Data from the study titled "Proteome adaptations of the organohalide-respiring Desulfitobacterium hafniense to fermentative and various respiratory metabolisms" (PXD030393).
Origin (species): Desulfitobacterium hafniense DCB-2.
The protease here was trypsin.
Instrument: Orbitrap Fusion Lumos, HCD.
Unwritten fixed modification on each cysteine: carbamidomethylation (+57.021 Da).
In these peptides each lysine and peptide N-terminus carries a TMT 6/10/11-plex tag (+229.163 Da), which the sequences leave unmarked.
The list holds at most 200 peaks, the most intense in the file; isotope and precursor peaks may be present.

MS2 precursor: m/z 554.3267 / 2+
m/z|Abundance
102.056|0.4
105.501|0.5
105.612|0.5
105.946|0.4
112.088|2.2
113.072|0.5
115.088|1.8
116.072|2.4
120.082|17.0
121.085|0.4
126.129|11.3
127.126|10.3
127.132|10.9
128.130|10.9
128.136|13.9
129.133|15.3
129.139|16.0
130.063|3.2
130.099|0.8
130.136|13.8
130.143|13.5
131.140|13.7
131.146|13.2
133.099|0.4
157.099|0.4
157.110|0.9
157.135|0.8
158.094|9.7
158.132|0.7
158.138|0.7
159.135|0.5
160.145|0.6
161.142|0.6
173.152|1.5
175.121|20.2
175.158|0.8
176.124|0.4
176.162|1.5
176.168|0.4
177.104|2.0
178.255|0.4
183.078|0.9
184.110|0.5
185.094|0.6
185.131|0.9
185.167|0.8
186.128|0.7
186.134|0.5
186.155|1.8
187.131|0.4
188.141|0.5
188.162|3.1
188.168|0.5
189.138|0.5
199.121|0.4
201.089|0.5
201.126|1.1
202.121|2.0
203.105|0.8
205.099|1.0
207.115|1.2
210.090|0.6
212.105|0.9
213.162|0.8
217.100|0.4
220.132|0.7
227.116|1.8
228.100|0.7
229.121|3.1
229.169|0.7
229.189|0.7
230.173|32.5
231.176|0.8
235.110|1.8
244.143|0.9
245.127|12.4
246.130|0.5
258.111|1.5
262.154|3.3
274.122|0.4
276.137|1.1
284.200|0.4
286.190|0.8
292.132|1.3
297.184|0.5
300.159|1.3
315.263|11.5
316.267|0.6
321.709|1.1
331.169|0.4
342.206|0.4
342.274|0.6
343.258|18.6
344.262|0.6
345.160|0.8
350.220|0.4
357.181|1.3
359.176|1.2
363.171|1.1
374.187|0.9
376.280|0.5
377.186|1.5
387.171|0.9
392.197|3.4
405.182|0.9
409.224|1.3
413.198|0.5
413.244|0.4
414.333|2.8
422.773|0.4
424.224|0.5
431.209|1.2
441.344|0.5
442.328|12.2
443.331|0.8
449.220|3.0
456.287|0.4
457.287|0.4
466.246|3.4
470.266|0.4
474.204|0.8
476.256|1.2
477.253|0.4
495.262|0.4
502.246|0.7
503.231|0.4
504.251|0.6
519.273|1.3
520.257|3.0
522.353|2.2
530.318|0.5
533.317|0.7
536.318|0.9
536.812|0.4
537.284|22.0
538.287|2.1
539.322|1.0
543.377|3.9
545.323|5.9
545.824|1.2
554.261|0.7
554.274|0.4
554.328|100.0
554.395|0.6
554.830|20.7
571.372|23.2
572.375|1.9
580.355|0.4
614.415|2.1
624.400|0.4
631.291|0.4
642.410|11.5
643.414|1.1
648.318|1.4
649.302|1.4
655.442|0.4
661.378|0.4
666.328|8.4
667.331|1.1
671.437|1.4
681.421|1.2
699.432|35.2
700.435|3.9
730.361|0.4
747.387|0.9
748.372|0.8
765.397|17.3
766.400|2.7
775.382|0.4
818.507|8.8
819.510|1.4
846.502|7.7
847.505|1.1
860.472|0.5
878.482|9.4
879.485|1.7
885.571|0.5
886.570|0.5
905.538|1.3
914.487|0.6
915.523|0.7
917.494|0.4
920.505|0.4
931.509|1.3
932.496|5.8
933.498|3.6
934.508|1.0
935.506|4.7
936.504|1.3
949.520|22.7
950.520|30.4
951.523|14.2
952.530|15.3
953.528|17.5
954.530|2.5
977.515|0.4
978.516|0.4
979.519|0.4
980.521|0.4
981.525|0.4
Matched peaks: 175.121 y1 | 262.154 y2 | 409.224 y3 | 466.246 y4 | 537.284 y5 | 666.328 y6 | 765.397 y7 | 343.258 b1 | 442.328 b2 | 571.372 b3 | 642.410 b4 | 699.432 b5 | 846.502 b6 | 157.110 y1-H2O | 158.094 y1-NH3 | 244.143 y2-H2O | 245.127 y2-NH3 | 392.197 y3-NH3 | 449.220 y4-NH3 | 519.273 y5-H2O | 520.257 y5-NH3 | 648.318 y6-H2O | 649.302 y6-NH3 | 747.387 y7-H2O | 748.372 y7-NH3 | 624.400 b4-H2O | 681.421 b5-H2O | 915.523 b7-H2O | 315.263 a1 | 414.333 a2 | 543.377 a3 | 614.415 a4 | 671.437 a5 | 818.507 a6 | 545.323 parent-H2O²⁺ | 554.328 parent²⁺ | 177.104 internal GF-CO | 183.078 internal EA-H2O | 201.089 internal EA | 201.126 internal VE-CO | 205.099 internal GF | 207.115 internal FS-CO | 217.100 internal FS-H2O | 229.121 internal VE | 235.110 internal FS | 258.111 internal EAG | 274.122 internal GFS-H2O | 276.137 internal AGF | 292.132 internal GFS | 300.159 internal VEA | 357.181 internal VEAG | 363.171 internal AGFS | 405.182 internal EAGF | 102.056 immonium E | 112.088 immonium R-NH3 | 120.082 immonium F | 230.173 tag ion | 126.129 reporter | 127.126 reporter | 127.132 reporter | 128.130 reporter | 128.136 reporter | 129.133 reporter | 129.139 reporter | 130.136 reporter | 130.143 reporter | 131.140 reporter | 131.146 reporter | 121.085 immonium F iso1 | 176.124 y1 iso1 | 231.176 tag ion iso1 | 246.130 y2-NH3 iso1 | 316.267 a1 iso1 | 344.262 b1 iso1 | 443.331 b2 iso1 | 538.287 y5 iso1 | 545.824 parent-H2O²⁺ iso1 | 554.830 parent²⁺ iso1 | 572.375 b3 iso1 | 643.414 b4 iso1 | 667.331 y6 iso1 | 700.435 b5 iso1 | 766.400 y7 iso1 | 819.510 a6 iso1 | 847.505 b6 iso1
Best match: LVEAGFSR
How sure: 0.99
Molecular formula: C47[13C]4H83N12[15N]O14
Mass error: +9.2 ppm
Bond coverage: 7 of 7
Protein: dTDP-4-dehydrorhamnose reductase (Dhaf_4467, B8FVR8)
Location: 257-264